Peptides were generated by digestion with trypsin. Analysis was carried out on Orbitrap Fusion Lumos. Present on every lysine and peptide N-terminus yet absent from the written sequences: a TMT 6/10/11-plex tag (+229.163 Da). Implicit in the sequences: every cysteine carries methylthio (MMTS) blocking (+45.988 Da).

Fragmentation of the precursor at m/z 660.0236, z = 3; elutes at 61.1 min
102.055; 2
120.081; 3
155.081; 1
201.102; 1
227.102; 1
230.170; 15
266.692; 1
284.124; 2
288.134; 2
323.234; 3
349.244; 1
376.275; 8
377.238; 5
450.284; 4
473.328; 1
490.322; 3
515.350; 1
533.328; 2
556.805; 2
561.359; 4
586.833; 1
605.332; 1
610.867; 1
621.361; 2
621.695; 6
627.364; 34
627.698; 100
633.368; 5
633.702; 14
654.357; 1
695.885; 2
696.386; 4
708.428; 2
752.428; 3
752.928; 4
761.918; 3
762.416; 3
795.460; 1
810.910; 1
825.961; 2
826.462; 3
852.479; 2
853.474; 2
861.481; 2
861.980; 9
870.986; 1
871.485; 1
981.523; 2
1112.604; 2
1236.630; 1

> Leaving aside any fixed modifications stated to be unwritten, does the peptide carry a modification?
Yes, list phosphorylation on S10.

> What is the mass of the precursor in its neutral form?
Evaluating 3 × (m/z − 1.00728) gives 1977.049 Da.

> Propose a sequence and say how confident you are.
FIAFSGEGQS[+79.9663]LRK (99%)

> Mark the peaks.
102.06 imm E | 120.08 imm F | 230.17 whole tag | 266.69 y2^2 | 323.23 y3^2 | 349.24 a1 | 376.28 y1 | 377.24 b1 | 450.28 y6-H3PO4^2 | 490.32 b2 | 515.35 y2-NH3 | 561.36 b3 | 586.83 y9-H3PO4^2 | 627.36 parent-H3PO4^3 | 695.89 y11-H3PO4^2 | 696.39 y11-H3PO4^2 isotope | 708.43 b4 | 752.43 y12-H3PO4^2 | 752.93 y12-H3PO4^2 isotope | 795.46 b5 | 852.48 b6 | 981.52 b7

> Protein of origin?
Ubiquitin recognition factor in ER-associated degradation protein 1 (Ufd1, P70362), residues 290 to 302.